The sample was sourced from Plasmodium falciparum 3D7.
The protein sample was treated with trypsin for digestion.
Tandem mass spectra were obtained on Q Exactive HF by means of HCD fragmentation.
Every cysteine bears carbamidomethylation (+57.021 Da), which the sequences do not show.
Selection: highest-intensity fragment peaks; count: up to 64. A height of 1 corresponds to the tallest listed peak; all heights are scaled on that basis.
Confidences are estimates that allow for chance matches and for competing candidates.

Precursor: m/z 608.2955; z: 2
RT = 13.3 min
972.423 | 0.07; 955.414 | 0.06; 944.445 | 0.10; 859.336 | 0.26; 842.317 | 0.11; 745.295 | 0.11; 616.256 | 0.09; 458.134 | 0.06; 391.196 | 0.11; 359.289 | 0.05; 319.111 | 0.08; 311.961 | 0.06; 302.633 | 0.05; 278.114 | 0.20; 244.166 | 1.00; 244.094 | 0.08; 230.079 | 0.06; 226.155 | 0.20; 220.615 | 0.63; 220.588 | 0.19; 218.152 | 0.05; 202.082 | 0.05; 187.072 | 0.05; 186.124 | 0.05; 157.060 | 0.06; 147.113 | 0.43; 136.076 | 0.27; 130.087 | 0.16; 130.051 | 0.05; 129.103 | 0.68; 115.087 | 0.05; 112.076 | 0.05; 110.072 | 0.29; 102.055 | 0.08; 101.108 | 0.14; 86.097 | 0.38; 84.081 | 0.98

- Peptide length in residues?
  11 residues in total.

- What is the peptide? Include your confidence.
  KGDEGEENIPK (very strong)

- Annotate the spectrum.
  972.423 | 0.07 b9; 955.414 | 0.06 none; 944.445 | 0.10 none; 859.336 | 0.26 b8; 842.317 | 0.11 b8-NH3; 745.295 | 0.11 b7; 616.256 | 0.09 b6; 458.134 | 0.06 none; 391.196 | 0.11 none; 359.289 | 0.05 none; 319.111 | 0.08 none; 311.961 | 0.06 none; 302.633 | 0.05 none; 278.114 | 0.20 none; 244.166 | 1.00 y2; 244.094 | 0.08 none; 230.079 | 0.06 none; 226.155 | 0.20 y2-H2O; 220.615 | 0.63 none; 220.588 | 0.19 none; 218.152 | 0.05 none; 202.082 | 0.05 none; 187.072 | 0.05 none; 186.124 | 0.05 b2; 157.060 | 0.06 none; 147.113 | 0.43 y1; 136.076 | 0.27 none; 130.087 | 0.16 y1-NH3; 130.051 | 0.05 none; 129.103 | 0.68 y1-H2O; 115.087 | 0.05 none; 112.076 | 0.05 none; 110.072 | 0.29 none; 102.055 | 0.08 E immonium; 101.108 | 0.14 a1; 86.097 | 0.38 L/I immonium; 84.081 | 0.98 K-NH3 immonium

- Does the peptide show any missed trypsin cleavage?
  Yes, 1; the enzyme did not cut after K1.

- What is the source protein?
  Peptidyl-prolyl cis-trans isomerase FKBP35 (FKBP35, Q8I4V8), residues 25 to 35.